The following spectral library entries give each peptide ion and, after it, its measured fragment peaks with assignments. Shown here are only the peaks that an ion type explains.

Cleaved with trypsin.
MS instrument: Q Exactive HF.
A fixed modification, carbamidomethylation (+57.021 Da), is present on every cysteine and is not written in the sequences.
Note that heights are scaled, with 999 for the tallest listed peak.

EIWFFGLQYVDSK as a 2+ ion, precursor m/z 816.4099
(120.081,288)[immonium F] (129.102,135)[y1-H2O] (136.075,96)[immonium Y]
(143.118,29)[int. GL-CO] (147.113,76)[y1] (159.092,999)[immonium W]
(171.113,26)[int. GL] (215.139,379)[a2] (216.137,34)[y2-H2O]
(234.148,141)[y2] (242.152,37)[int. LQ] (243.133,135)[b2]
(292.131,34)[int. QY] (299.172,77)[int. GLQ] (306.161,178)[int. WF-CO]
(334.154,97)[int. WF] (349.172,153)[y3] (352.168,33)[int. FFG]
(411.203,182)[b3-H2O] (429.214,130)[b3] (446.239,37)[y8-H2O++]
(448.241,93)[y4] (462.235,40)[int. GLQY] (481.223,27)[int. WFF]
(576.283,71)[b4] (611.300,167)[y5] (686.829,40)[y11-NH3++]
(721.353,29)[y6-H2O] (722.335,53)[y6-NH3] (739.358,99)[y6]
(852.445,63)[y7] (909.469,358)[y8] (1056.535,489)[y9]
(1203.603,241)[y10] (1389.700,99)[y11]
Est. probability: 0.99

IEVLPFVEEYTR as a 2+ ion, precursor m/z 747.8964
(120.081,346)[immonium F] (136.076,413)[immonium Y] (175.119,94)[y1]
(185.165,77)[int. VL-CO] (201.123,164)[int. EV-CO] (213.161,57)[int. VL]
(215.139,208)[a2] (217.136,67)[int. PF-CO] (229.119,69)[int. EV]
(237.124,202)[int. YT-CO] (243.134,645)[b2] (245.129,112)[int. PF]
(265.119,106)[int. YT] (293.114,77)[int. EY] (342.203,385)[b3]
(697.310,106)[y5] (796.390,175)[y6] (943.461,93)[y7]
(1023.493,74)[y8-NH3] (1040.504,999)[y8] (1153.575,113)[y9]
(1252.668,161)[y10]
Est. probability: 0.99

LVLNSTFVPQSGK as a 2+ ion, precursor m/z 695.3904
(120.081,418)[immonium F] (129.102,550)[y1-H2O] (147.113,145)[y1]
(185.165,969)[a2] (213.160,680)[b2] (291.168,190)[y3]
(516.278,999)[y5] (863.464,116)[y8] (950.498,184)[y9]
(1064.546,89)[y10]
Est. probability: 0.99

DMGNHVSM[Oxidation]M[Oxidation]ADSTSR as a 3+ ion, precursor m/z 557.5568
(175.119,909)[y1] (219.080,999)[a2] (247.074,172)[b2]
(309.130,421)[int. GNH] (363.196,133)[y3] (450.229,551)[y4]
(565.253,809)[y5] (636.287,618)[y6] (654.275,155)[b6]
(953.399,311)[y9-CH4SO]
Est. probability: 0.95

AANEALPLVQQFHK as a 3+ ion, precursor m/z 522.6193
(120.081,77)[immonium F] (129.102,157)[y1-H2O] (130.086,92)[y1-NH3]
(143.081,503)[b2] (147.113,151)[y1] (158.092,54)[int. AN-CO]
(173.093,85)[int. EA-CO] (183.149,195)[int. LP-CO] (186.088,91)[int. AN]
(201.086,183)[int. EA] (211.144,284)[int. LP] (216.098,145)[int. NE-CO]
(226.084,83)[int. NE-H2O] (244.092,536)[int. NE] (257.125,143)[b3]
(266.161,94)[y2-H2O] (284.172,170)[y2] (297.120,70)[int. ANE-H2O]
(310.215,48)[int. PLV] (315.130,482)[int. ANE] (369.142,131)[b4-NH3]
(386.164,77)[b4] (431.236,75)[y3] (490.278,91)[y8-NH3++]
(498.785,878)[y8++] (553.260,58)[b6-NH3] (555.324,182)[y9++]
(559.297,99)[y4] (570.282,69)[b6] (670.337,127)[y5-NH3]
(687.359,253)[y5] (713.395,91)[int. PLVQQF] (786.420,268)[y6]
(899.505,230)[y7] (979.536,98)[y8-NH3] (996.562,999)[y8]
(1109.651,72)[y9]
Est. probability: 0.99